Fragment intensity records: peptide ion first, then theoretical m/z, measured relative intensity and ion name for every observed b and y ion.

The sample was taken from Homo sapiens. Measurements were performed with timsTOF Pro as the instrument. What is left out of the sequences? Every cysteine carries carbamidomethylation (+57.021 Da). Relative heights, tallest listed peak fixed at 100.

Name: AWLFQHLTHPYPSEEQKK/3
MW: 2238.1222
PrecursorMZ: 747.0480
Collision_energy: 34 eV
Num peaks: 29
258.124 27 b_2
275.208 46 y_2
371.208 71 b_3
403.266 44 y_3
423.222 41 y_7^2
518.276 76 b_4
532.309 49 y_4
553.280 29 y_9^2
567.796 53 b_9^2
621.809 36 y_10^2
661.352 91 y_5
697.854 23 b_11^2
746.380 57 b_12^2
748.384 37 y_6
797.405 83 y_13^2
845.436 100 y_7
854.418 61 b_14^2
861.434 48 y_14^2
896.478 31 b_7
918.939 45 b_15^2
934.968 43 y_15^2
982.968 44 b_16^2
991.510 92 y_16^2
997.525 30 b_8
1008.500 18 y_8
1047.016 8 b_17^2
1084.550 41 y_17^2
1105.552 33 y_9
1134.584 30 b_9

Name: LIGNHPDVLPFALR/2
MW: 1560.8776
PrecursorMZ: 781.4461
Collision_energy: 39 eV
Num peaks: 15
284.197 51 b_3
359.240 40 y_3
398.240 40 b_4
535.299 88 b_5
603.361 95 y_5
632.352 39 b_6
716.445 65 y_6
747.378 41 b_7
815.514 50 y_7
846.447 40 b_8
930.541 10 y_8
959.531 8 b_9
1027.594 100 y_9
1164.652 41 y_10
1335.717 21 y_12

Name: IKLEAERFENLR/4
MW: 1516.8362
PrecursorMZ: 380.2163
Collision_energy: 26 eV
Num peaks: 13
288.203 66 y_2
355.270 63 b_3
402.246 73 y_3
417.733 89 y_6^2
482.254 90 y_7^2
494.285 16 b_8^2
517.773 78 y_8^2
531.289 58 y_4
582.294 87 y_9^2
638.836 100 y_10^2
672.370 13 b_11^2
678.357 15 y_5
834.458 13 y_6

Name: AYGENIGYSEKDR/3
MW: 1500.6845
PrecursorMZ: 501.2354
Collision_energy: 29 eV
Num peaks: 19
290.146 9 y_2
292.129 14 b_3
317.661 15 y_5^2
399.193 12 y_6^2
418.241 15 y_3
427.704 17 y_7^2
484.246 15 y_8^2
535.215 3 b_5
541.267 32 y_9^2
547.283 17 y_4
634.299 25 y_11^2
634.315 89 y_5
648.299 9 b_6
715.831 40 y_12^2
797.379 3 y_6
854.400 100 y_7
967.484 17 y_8
1081.527 3 y_9
1210.570 7 y_10

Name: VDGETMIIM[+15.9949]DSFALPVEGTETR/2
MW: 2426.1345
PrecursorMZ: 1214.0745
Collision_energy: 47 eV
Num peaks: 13
401.167 63 b_4
563.278 41 y_5
633.255 51 b_6
692.321 59 y_6
859.423 100 b_8
888.442 65 y_8
1001.526 30 y_9
1006.458 52 b_9
1072.563 72 y_10
1219.632 12 y_11
1421.691 46 y_13
1539.707 25 b_14
1568.726 13 y_14

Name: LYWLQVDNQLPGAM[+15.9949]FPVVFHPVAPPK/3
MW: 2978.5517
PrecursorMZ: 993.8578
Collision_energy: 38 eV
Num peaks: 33
277.155 29 b_2
341.218 18 y_3
412.255 41 y_4
446.756 25 y_8^2
463.234 100 b_3
496.290 64 y_9^2
576.318 42 b_4
594.350 54 y_11^2
608.377 7 y_6
667.885 31 y_12^2
704.377 34 b_5
741.402 44 y_13^2
745.436 55 y_7
803.445 45 b_6
805.432 45 y_15^2
853.958 49 y_16^2
892.504 7 y_8
910.500 45 y_17^2
918.472 20 b_7
974.529 42 y_18^2
991.572 8 y_9
1031.551 34 y_19^2
1032.515 46 b_8
1089.064 39 y_20^2
1090.641 33 y_10
1138.599 66 y_21^2
1160.573 36 b_9
1187.693 8 y_11
1202.628 37 y_22^2
1259.170 15 y_23^2
1273.658 8 b_10
1352.209 17 y_24^2
1609.856 34 y_15

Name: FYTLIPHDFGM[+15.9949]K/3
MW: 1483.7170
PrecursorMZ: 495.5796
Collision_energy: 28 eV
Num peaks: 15
294.148 18 y_2
311.139 15 b_2
351.170 15 y_3
375.666 52 y_6^2
412.187 37 b_3
424.192 100 y_7^2
480.734 42 y_8^2
494.250 53 b_8^2
498.238 38 y_4
587.800 33 y_10^2
613.265 49 y_5
669.813 37 b_11^2
750.324 62 y_6
847.377 52 y_7
960.461 36 y_8

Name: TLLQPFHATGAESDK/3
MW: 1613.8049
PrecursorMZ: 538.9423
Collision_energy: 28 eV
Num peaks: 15
328.223 21 b_3
349.172 45 y_3
458.212 76 y_9^2
478.214 40 y_4
531.746 80 y_10^2
549.251 32 y_5
580.273 100 y_11^2
606.273 48 y_6
644.302 63 y_12^2
700.844 10 y_13^2
707.321 20 y_7
778.358 19 y_8
915.417 40 y_9
1062.485 44 y_10
1159.538 46 y_11

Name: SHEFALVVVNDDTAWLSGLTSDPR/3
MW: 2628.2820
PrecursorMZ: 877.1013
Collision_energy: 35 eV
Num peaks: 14
272.172 100 y_2
501.209 59 b_4
601.812 58 y_11^2
685.330 29 b_6
745.384 20 y_7
784.399 59 b_7
832.416 41 y_8
842.902 84 b_15^2
883.467 56 b_8
899.444 55 b_16^2
945.500 51 y_9
982.536 27 b_9
1131.579 52 y_10
1202.616 50 y_11

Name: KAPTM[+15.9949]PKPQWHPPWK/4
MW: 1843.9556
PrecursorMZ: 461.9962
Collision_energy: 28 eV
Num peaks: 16
333.192 33 y_2
430.245 24 y_3
527.298 100 y_4
538.277 20 y_8^2
591.310 19 b_10^2
602.325 29 y_9^2
642.328 23 b_6
650.851 31 y_10^2
659.840 30 b_11^2
664.357 18 y_5
724.369 34 y_11^2
770.423 13 b_7
774.893 29 y_12^2
850.436 11 y_6
1075.547 37 y_8
1203.642 11 y_9

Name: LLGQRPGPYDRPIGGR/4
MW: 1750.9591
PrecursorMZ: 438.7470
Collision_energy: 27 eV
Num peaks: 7
289.162 40 y_3
333.208 40 b_6^2
402.246 46 y_4
499.299 100 y_5
544.286 37 y_10^2
592.812 39 y_11^2
763.403 15 y_14^2